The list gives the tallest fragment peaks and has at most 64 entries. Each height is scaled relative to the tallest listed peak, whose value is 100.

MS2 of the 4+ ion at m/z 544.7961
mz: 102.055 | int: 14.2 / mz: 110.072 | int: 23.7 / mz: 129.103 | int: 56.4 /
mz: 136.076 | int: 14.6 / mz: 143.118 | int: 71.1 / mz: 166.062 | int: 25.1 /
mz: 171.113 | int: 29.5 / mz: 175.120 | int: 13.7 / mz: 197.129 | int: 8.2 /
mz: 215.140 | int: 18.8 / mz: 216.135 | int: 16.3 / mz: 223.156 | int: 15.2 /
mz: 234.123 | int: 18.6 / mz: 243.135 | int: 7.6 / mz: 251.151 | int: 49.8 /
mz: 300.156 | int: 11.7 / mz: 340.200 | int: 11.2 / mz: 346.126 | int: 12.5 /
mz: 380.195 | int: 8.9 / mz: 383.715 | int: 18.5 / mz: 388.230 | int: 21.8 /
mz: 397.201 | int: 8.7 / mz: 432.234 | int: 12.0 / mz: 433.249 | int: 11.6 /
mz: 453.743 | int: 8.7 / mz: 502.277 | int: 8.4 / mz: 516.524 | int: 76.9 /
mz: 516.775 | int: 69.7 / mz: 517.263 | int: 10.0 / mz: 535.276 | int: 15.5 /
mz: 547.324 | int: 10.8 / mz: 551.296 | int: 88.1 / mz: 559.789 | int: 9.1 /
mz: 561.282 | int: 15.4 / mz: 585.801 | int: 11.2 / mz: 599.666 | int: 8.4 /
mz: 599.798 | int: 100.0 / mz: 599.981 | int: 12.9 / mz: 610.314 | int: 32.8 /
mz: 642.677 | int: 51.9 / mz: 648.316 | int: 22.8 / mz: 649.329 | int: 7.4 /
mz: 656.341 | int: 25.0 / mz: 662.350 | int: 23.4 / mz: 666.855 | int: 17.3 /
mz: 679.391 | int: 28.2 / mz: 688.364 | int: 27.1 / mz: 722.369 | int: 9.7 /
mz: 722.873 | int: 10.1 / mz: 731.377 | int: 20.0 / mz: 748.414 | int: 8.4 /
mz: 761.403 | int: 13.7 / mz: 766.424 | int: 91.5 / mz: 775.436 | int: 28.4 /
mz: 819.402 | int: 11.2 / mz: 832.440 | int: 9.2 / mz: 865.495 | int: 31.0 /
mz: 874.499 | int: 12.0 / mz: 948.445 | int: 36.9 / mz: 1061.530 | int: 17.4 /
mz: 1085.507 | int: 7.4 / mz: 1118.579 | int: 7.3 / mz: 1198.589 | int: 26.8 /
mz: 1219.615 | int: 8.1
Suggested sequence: LHEALRADYEIVSKYNVR
Confidence: confident
Modified residues: none; Calculated monoisotopic mass: 2175.1437 Da; Mass error: +5.3 ppm; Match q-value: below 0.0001; Protein: GAF domain protein (DVU_0566, Q72EL2); Position in protein: 164-181; Organism: Nitratidesulfovibrio vulgaris; Observed mass: 2175.155 Da
Fragment ions:
mz: 102.055 | int: 14.2 | id: immonium E / mz: 110.072 | int: 23.7 | id: immonium H / mz: 129.103 | int: 56.4 | id: ? /
mz: 136.076 | int: 14.6 | id: immonium Y / mz: 143.118 | int: 71.1 | id: ? / mz: 166.062 | int: 25.1 | id: ? /
mz: 171.113 | int: 29.5 | id: ? / mz: 175.120 | int: 13.7 | id: y1 / mz: 197.129 | int: 8.2 | id: ? /
mz: 215.140 | int: 18.8 | id: internal EI-CO / mz: 216.135 | int: 16.3 | id: internal SK / mz: 223.156 | int: 15.2 | id: a2 /
mz: 234.123 | int: 18.6 | id: ? / mz: 243.135 | int: 7.6 | id: internal EI / mz: 251.151 | int: 49.8 | id: b2 /
mz: 300.156 | int: 11.7 | id: ? / mz: 340.200 | int: 11.2 | id: y5²⁺ / mz: 346.126 | int: 12.5 | id: ? /
mz: 380.195 | int: 8.9 | id: b3 / mz: 383.715 | int: 18.5 | id: y6²⁺ / mz: 388.230 | int: 21.8 | id: y3 /
mz: 397.201 | int: 8.7 | id: ? / mz: 432.234 | int: 12.0 | id: ? / mz: 433.249 | int: 11.6 | id: y7²⁺ /
mz: 453.743 | int: 8.7 | id: b8²⁺ / mz: 502.277 | int: 8.4 | id: ? / mz: 516.524 | int: 76.9 | id: y17⁴⁺ /
mz: 516.775 | int: 69.7 | id: y17⁴⁺ iso1 / mz: 517.263 | int: 10.0 | id: ? / mz: 535.276 | int: 15.5 | id: b9²⁺ /
mz: 547.324 | int: 10.8 | id: ? / mz: 551.296 | int: 88.1 | id: y4 / mz: 559.789 | int: 9.1 | id: ? /
mz: 561.282 | int: 15.4 | id: ? / mz: 585.801 | int: 11.2 | id: ? / mz: 599.666 | int: 8.4 | id: y15³⁺ /
mz: 599.798 | int: 100.0 | id: b10²⁺ / mz: 599.981 | int: 12.9 | id: ? / mz: 610.314 | int: 32.8 | id: ? /
mz: 642.677 | int: 51.9 | id: y16³⁺ / mz: 648.316 | int: 22.8 | id: ? / mz: 649.329 | int: 7.4 | id: ? /
mz: 656.341 | int: 25.0 | id: b11²⁺ / mz: 662.350 | int: 23.4 | id: ? / mz: 666.855 | int: 17.3 | id: ? /
mz: 679.391 | int: 28.2 | id: y5 / mz: 688.364 | int: 27.1 | id: y17³⁺ / mz: 722.369 | int: 9.7 | id: ? /
mz: 722.873 | int: 10.1 | id: ? / mz: 731.377 | int: 20.0 | id: ? / mz: 748.414 | int: 8.4 | id: y6-H2O /
mz: 761.403 | int: 13.7 | id: ? / mz: 766.424 | int: 91.5 | id: y6 / mz: 775.436 | int: 28.4 | id: ? /
mz: 819.402 | int: 11.2 | id: ? / mz: 832.440 | int: 9.2 | id: ? / mz: 865.495 | int: 31.0 | id: y7 /
mz: 874.499 | int: 12.0 | id: ? / mz: 948.445 | int: 36.9 | id: ? / mz: 1061.530 | int: 17.4 | id: ? /
mz: 1085.507 | int: 7.4 | id: ? / mz: 1118.579 | int: 7.3 | id: ? / mz: 1198.589 | int: 26.8 | id: b10 /
mz: 1219.615 | int: 8.1 | id: ?
Likely co-fragmented peptide: GLEITDEVIDGKQSK (3+, m/z 544.62): b2 171.113, b3 300.156, y5 547.324, y6 662.350, y7 775.436, y8 874.499, y10 1118.579, y11 1219.615

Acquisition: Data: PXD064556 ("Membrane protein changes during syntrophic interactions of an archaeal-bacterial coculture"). Organisms in this study: Nitratidesulfovibrio vulgaris str. Hildenborough and Methanococcus maripaludis S2. Recorded for this sample: material: whole cells; medium: CCMA medium, anaerobic, 37 °C; time: stationary phase. Enzymatic digestion was performed using trypsin. Acquisition details: instrument Orbitrap Exploris 480, fragmentation HCD.